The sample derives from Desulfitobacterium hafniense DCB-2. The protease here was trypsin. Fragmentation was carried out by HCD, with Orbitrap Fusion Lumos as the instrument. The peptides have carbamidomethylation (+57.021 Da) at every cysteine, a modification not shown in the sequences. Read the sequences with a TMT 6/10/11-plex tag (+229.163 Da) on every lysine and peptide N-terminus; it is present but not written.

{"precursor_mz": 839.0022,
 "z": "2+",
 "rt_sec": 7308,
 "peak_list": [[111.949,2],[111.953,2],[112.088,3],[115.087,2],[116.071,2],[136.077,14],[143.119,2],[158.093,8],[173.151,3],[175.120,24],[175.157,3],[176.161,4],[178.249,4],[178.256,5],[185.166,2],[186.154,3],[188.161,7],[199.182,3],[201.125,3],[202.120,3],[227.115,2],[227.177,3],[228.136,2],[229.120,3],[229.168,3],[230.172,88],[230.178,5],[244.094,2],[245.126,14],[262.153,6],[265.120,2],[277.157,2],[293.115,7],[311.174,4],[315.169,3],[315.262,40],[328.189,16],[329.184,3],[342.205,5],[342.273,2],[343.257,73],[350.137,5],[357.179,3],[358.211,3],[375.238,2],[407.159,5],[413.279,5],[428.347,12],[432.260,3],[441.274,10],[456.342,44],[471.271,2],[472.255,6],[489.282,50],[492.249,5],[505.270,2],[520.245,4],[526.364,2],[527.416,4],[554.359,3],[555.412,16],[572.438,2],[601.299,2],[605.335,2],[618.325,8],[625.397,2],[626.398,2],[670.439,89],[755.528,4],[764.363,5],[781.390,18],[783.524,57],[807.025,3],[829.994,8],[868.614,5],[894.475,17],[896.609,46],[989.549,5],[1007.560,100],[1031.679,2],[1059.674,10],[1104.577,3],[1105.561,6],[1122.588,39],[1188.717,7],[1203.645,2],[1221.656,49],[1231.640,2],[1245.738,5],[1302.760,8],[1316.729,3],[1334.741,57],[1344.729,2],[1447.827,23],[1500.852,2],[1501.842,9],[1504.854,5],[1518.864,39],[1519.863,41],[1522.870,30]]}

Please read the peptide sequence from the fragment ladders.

The neutral mass is 1675.990 Da for the 2+ precursor at m/z 839.0022.

The y ladder begins at 19.018 (water plus a proton) and is read from the C-terminus:
y1 175.120: +156.102 = R
y2 262.153: +87.033 = S
y3 375.238: +113.085 = L/I
y4 432.260: +57.022 = G
y5 489.282: +57.022 = G
y6 618.325: +129.043 = E
y7 781.390: +163.065 = Y
y8 894.475: +113.085 = L/I
y9 1007.560: +113.085 = L/I
y10 1122.588: +115.028 = D
y11 1221.656: +99.068 = V
y12 1334.741: +113.085 = L/I
Delta mass, final y ion to intact peptide (MH+): 342.26 = L/I with the terminal +229.16

b-ion ladder, read starting at the N-terminus, from a single proton (1.007):
b1 343.257: +342.250 = L/I with the terminal +229.16
b2 456.342: +113.085 = L/I
b3 555.412: +99.070 = V
b4 670.439: +115.027 = D
b5 783.524: +113.085 = L/I
b6 896.609: +113.085 = L/I
b7 1059.674: +163.065 = Y
b8 1188.717: +129.043 = E
b9 1245.738: +57.021 = G
b10 1302.760: +57.022 = G
Difference between MH+ less water and the last b ion: 356.23 = an unread stretch

The matching sequence is LIVDLIYEGGISR, which has a calculated mass of 1675.971 Da. The ladders do not distinguish L from I.

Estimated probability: 99%
Assignments: y9 1007.560 | b4 670.439 | tag ion 230.172 | b1 343.257 | y12 1334.741 | b5 783.524 | y5 489.282 | y11 1221.656 | b6 896.609 | b2 456.342 | a1 315.262 | y10 1122.588 | y1 175.120 | y7 781.390 | y8 894.475 | b3 555.412 | internal IVD 328.189 | y2-NH3 245.126 | immonium Y 136.077 | a2 428.347 | internal IVDL 441.274 | b7 1059.674 | y6 618.325 | y1-NH3 158.093 | b10 1302.760 | precursor-H2O^2+ 829.994 | b8 1188.717 | internal YE 293.115 | y2 262.153 | y10-NH3 1105.561 | y5-NH3 472.255 | internal DLI 342.205 | y7-NH3 764.363 | a6 868.614 | y9-H2O 989.549 | internal YEG 350.137 | b9 1245.738 | internal YEGG 407.159 | a5 755.528 | a3 527.416 | y4 432.260 | immonium R-NH3 112.088 | internal LI 227.177 | internal EGGI 357.179 | internal GGIS 315.169 | internal IS 201.125 | y3-NH3 358.211 | internal DL 229.120 | internal LI-CO 199.182 | y12-H2O 1316.729 | y10-H2O 1104.577 | internal EGG 244.094 | a7 1031.679 | y11-H2O 1203.645 | internal GGI 228.136 | internal YE-CO 265.120 | internal DLIY 505.270 | y5-H2O 471.271 | y6-NH3 601.299 | y3 375.238 | internal IY 277.157